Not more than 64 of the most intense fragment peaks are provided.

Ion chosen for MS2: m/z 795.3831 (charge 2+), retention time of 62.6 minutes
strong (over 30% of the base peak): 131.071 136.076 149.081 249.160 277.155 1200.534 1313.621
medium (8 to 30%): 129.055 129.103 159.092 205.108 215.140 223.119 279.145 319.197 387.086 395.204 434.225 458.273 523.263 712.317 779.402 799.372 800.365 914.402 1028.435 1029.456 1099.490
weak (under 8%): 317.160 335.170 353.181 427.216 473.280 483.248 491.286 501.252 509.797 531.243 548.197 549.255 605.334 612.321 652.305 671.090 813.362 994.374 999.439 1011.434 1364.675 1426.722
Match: YIITANDFEQGYR
Confidence: very strong, 99%
Modifications: none; Calculated monoisotopic mass: 1588.7522 Da; Explained intensity: 51%; Bond coverage: 10 of 12; Species: Plasmodium falciparum; Order not fixed by the main ion series: G11-R13
Peak labels: 136.08 = imm(Y); 215.14 = int. IT; 249.16 = a2; 277.16 = b2; 395.20 = y3; 473.28 = b4-H2O; 491.29 = b4; 523.26 = y4; 652.31 = y5; 799.37 = y6; 914.40 = y7; 1011.43 = y8-NH3; 1028.44 = y8; 1099.49 = y9; 1200.53 = y10; 1313.62 = y11; 1426.72 = y12

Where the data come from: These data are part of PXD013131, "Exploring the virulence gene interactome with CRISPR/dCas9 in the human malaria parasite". This one is from Plasmodium falciparum 3D7. Digested with trypsin. Spectra from Q Exactive HF-X, fragmentation method HCD.